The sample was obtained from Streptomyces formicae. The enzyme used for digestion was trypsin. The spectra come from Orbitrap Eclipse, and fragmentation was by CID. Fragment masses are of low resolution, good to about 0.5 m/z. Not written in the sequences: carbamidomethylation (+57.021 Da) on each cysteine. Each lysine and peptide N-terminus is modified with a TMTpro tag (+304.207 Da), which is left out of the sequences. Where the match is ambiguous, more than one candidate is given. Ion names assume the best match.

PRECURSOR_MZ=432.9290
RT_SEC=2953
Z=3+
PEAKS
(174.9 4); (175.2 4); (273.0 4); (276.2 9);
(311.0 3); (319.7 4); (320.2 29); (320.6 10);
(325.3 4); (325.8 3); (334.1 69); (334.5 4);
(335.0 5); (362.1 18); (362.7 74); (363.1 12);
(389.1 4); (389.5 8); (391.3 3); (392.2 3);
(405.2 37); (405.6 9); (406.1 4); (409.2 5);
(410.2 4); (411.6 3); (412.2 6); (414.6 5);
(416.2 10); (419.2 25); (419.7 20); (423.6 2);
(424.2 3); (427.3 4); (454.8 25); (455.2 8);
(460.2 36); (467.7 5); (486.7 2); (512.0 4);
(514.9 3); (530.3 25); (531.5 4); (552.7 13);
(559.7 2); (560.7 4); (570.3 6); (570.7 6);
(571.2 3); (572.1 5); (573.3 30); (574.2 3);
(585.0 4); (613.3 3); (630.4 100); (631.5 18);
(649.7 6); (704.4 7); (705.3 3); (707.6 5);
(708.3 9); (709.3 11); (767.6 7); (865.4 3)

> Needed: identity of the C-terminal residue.
Arginine [R].

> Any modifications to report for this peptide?
Negative.

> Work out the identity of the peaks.
276.2 = y2, 334.1 = a1 or b4²⁺, 362.1 = b1, 362.7 = b5²⁺, 405.2 = a2, 419.2 = b6²⁺, 454.8 = b7²⁺, 460.2 = y4, 530.3 = b3, 552.7 = b9-H2O²⁺, 573.3 = y5, 574.2 = y5 M+1, 630.4 = y6, 631.5 = y6 M+1

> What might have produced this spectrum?
GAPHGLALTR
Match confidence: near certain, 99%